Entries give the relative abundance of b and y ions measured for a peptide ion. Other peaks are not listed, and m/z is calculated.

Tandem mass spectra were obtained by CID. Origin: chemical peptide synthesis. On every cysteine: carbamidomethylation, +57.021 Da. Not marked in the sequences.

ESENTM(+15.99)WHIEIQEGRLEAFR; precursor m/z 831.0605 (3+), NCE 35
[1643.701] 1 b13 | [1514.658] 4 b12 | [1460.786] 1 y12 | [1386.599] 4 b11 | [1347.702] 2 y11 |
[1273.515] 4 b10 | [1218.659] 2 y10 | [1181.566] 1 y19++ | [1144.473] 6 b9 | [1085.497] 2 b18++ |
[1073.529] 26 y17++ | [1049.979] 5 b17++ | [1031.389] 6 b8 | [1016.507] 29 y16++ | [985.457] 14 b16++ |
[977.516] 2 y8 | [965.983] 36 y15++ | [928.915] 5 b15++ | [894.330] 3 b7 | [892.466] 93 y14++ |
[850.865] 2 b14++ | [848.474] 2 y7 | [822.354] 14 b13++ | [799.426] 100 y13++ | [791.452] 9 y6 |
[757.833] 4 b12++ | [730.896] 42 y12++ | [674.354] 49 y11++ | [637.261] 2 b10++ | [635.351] 6 y5 |
[609.833] 35 y10++ | [572.740] 4 b9++ | [561.215] 3 b5 | [553.291] 13 y9++ | [522.267] 2 y4 |
[516.198] 1 b8++ | [489.262] 4 y8++ | [460.167] 2 b4 | [424.741] 15 y7++ | [396.230] 1 y6++ |
[393.224] 11 y3 | [346.124] 1 b3 | [322.187] 1 y2 | [318.179] 1 y5++

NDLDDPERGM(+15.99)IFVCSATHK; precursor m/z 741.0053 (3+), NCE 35
[1518.689] 1 b13 | [1422.698] 1 y12 | [1419.621] 1 b12 | [1272.552] 6 b11 | [1266.597] 3 y11 |
[1159.468] 9 b10 | [1062.540] 8 y9 | [1037.952] 7 b18++ | [1012.433] 7 b9 | [969.422] 5 b17++ |
[955.412] 6 b8 | [949.456] 22 y8 | [939.927] 100 y16++ | [918.898] 6 b16++ | [883.380] 11 b15++ |
[882.414] 58 y15++ | [839.864] 4 b14++ | [824.900] 52 y14++ | [802.388] 33 y7 | [799.310] 3 b7 |
[776.374] 4 y13++ | [759.848] 9 b13++ | [711.853] 9 y12++ | [710.314] 13 b12++ | [703.319] 51 y6 |
[670.268] 29 b6 | [636.780] 64 b11++ | [633.802] 7 y11++ | [605.291] 6 y10++ | [580.238] 12 b10++ |
[573.215] 16 b5 | [543.289] 9 y5 | [531.774] 13 y9++ | [506.720] 5 b9++ | [478.209] 2 b8++ |
[475.232] 13 y8++ | [458.188] 14 b4 | [456.257] 7 y4 | [401.697] 7 y7++ | [385.219] 6 y3 |
[352.163] 4 y6++ | [343.161] 18 b3 | [284.172] 3 y2 | [272.148] 2 y5++ | [230.077] 9 b2

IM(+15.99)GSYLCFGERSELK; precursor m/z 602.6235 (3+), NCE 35
[1546.667] 1 b13 | [1417.624] 1 b12 | [1401.683] 1 y11 | [1330.592] 1 b11 | [1238.620] 1 y10 |
[1174.491] 1 b10 | [1125.536] 1 y9 | [1045.448] 1 b9 | [988.427] 1 b8 | [965.505] 1 y8 |
[846.890] 11 y14++ | [841.358] 1 b7 | [830.379] 1 b14++ | [818.437] 1 y7 | [773.837] 100 b13++ |
[773.372] 100 y13++ | [761.415] 1 y6 | [744.861] 4 y12++ | [709.316] 1 b12++ | [701.345] 5 y11++ |
[681.328] 1 b6 | [665.800] 1 b11++ | [632.373] 1 y5 | [619.814] 2 y10++ | [568.244] 1 b5 |
[563.271] 2 y9++ | [483.256] 1 y8++ | [476.271] 1 y4 | [409.722] 1 y7++ | [405.180] 1 b4 |
[389.239] 1 y3 | [381.211] 1 y6++ | [318.148] 1 b3 | [316.690] 1 y5++ | [261.127] 4 b2 |
[260.197] 4 y2 | [195.123] 1 y3++

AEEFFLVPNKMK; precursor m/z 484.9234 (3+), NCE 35
[1175.609] 1 b10 | [1047.515] 1 b9 | [976.565] 1 y8 | [933.472] 1 b8 | [836.419] 2 b7 |
[829.496] 1 y7 | [737.350] 14 b6 | [716.412] 3 y6 | [691.363] 20 y11++ | [626.842] 100 y10++ |
[624.266] 2 b5 | [617.344] 35 y5 | [588.308] 1 b10++ | [562.320] 17 y9++ | [520.291] 1 y4 |
[488.786] 1 y8++ | [477.198] 1 b4 | [415.252] 2 y7++ | [406.248] 1 y3 | [358.710] 4 y6++ |
[330.130] 2 b3 | [309.176] 12 y5++ | [278.153] 1 y2 | [201.087] 17 b2 | [147.113] 1 y1